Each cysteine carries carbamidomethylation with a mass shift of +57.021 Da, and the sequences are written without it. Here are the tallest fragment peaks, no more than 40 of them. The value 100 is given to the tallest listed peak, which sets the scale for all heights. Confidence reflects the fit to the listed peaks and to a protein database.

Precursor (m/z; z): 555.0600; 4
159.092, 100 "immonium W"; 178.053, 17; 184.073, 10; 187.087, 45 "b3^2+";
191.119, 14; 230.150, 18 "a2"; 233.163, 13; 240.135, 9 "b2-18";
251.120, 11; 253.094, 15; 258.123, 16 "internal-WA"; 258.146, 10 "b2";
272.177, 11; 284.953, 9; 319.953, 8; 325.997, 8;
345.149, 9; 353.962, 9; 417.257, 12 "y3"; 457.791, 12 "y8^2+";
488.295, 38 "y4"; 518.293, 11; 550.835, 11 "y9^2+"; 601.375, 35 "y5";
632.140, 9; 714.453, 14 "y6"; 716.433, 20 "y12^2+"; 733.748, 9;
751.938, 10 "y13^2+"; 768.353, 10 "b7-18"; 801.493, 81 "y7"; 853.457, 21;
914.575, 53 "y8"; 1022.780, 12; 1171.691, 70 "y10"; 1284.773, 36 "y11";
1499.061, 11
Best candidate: EKDGVWAFLAWLSILANRK (prob. 99%)
Elemental formula: C105H161N27O26
Theoretical neutral mass: 2216.2106 Da
Explained intensity: 74%
Backbone bonds with an ion: 13 of 18
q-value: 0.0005
Protein match: phosphoglucomutase (alpha-D-glucose-1,6-bisphosphate-dependent) (NEMVEDRAFT_v1g235307, A7SDH5)
Protein positions: 388-406
Species: Nematostella vectensis
Order not shown by the fragments: E1-K2, G4-W6, N17-K19

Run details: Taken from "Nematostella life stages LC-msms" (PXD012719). This sample is of Nematostella vectensis origin. The peptides come from proteins digested with trypsin. The mass spectrometer was Q Exactive. Processing: isotope clusters collapsed and converted to charge 1; other peaks left as measured.